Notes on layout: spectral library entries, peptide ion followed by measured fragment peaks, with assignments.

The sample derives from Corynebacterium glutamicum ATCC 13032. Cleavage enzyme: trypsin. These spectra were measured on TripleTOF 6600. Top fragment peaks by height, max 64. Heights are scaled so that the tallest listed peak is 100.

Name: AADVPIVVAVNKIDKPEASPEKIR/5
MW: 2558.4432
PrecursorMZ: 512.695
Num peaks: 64
115.088 41 a2
129.102 36
143.097 25
169.101 19
171.136 31
175.121 16 y1
183.151 48
184.130 18
185.141 21
187.104 48
199.126 18
211.148 33
213.157 13
226.121 27
227.106 21
255.148 15
258.110 39 b3
270.172 15
310.214 15 internal VPI
322.177 6
329.190 17
339.185 10
342.205 10
355.178 8
362.805 6
382.216 8
385.188 13
394.795 7
400.255 6
416.294 16 y3
426.244 7
452.266 10
458.804 39
468.278 7 internal PEKI
476.807 10
480.296 6
481.264 8
496.240 9
526.347 17
539.336 7
545.336 17 y4
567.289 8
582.300 12
608.348 9
621.407 7
625.393 9
626.402 28
642.400 37 y5
686.307 15
688.316 7
729.428 22 y6
739.476 32
761.469 9
783.455 6
800.454 27 y7
912.501 8
925.568 9
929.503 13 y8
1009.553 9
1026.558 100 y9
1154.643 25 y10
1269.681 27 y11
1382.744 12 y12
1607.919 6
Confidence in the match: 99%

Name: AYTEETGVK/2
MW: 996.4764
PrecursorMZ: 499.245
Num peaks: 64
119.053 3
129.103 9 y1-H2O
130.088 9 y1-NH3
136.076 100 imm Y
147.113 13 y1
159.077 4 internal TG
175.113 2
185.103 5
192.102 2
195.079 2
203.104 9 internal TE-CO
207.113 36 a2
213.087 9 internal TE-H2O
231.099 10 internal TE
235.110 5 b2
240.111 2
241.084 5
246.182 5 y2
252.093 2
259.096 2
270.113 6
288.116 4
296.126 2
303.208 11 y3
323.170 2
324.130 2
332.116 2
332.855 2
341.179 2
342.134 5
347.818 12
348.816 26
359.198 2
360.155 6
366.823 3
367.819 3
369.165 2
376.161 2
381.148 3
386.231 2
399.155 5
404.251 12 y4
408.789 3
420.183 2
425.175 2
426.792 6
427.786 7
443.199 2
454.247 4
471.239 2
482.188 3
488.222 2
510.188 3
515.278 6 y5-H2O
533.290 9 y5
582.258 2
599.256 2
601.691 3
644.318 3 y6-H2O
662.341 7 y6
734.297 3 b7-H2O
763.382 16 y7
773.372 5
908.478 2
Confidence in the match: 99%

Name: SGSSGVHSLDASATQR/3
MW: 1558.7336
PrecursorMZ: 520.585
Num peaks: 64
110.072 83 imm H
117.067 30 a2
129.102 7
131.085 8
145.062 37 b2
147.097 8
157.077 9
159.077 10 internal AS
173.124 12
175.119 33 y1
186.091 7
201.102 8
214.085 19 b3-H2O
225.097 17 internal HS
226.117 12
230.117 8
232.099 10
232.909 13
237.130 8
240.119 8
244.126 6
253.100 7
276.144 8
286.148 8 y2-NH3
290.163 6
303.174 14 y2
324.157 4
353.192 5
370.176 9
387.195 13 y3-NH3
392.831 8
404.225 22 y3
423.199 6
425.793 15
435.200 6
441.213 7
448.840 7
453.210 13 internal HSLD
457.240 7
458.250 6
466.851 7
475.266 19 y4
497.240 6
527.240 8
543.270 6 y10++
544.285 5 y5-H2O
545.278 7 y5-NH3
555.259 5
562.295 39 y5
589.290 5
591.280 5
594.267 5 b7-H2O
609.303 6
633.334 56 y6
696.328 5
748.359 33 y7
861.448 33 y8
867.399 6
904.441 5
930.467 17 y9-H2O
948.479 100 y9
958.442 5
1068.437 5
1085.542 19 y10
Confidence in the match: 99%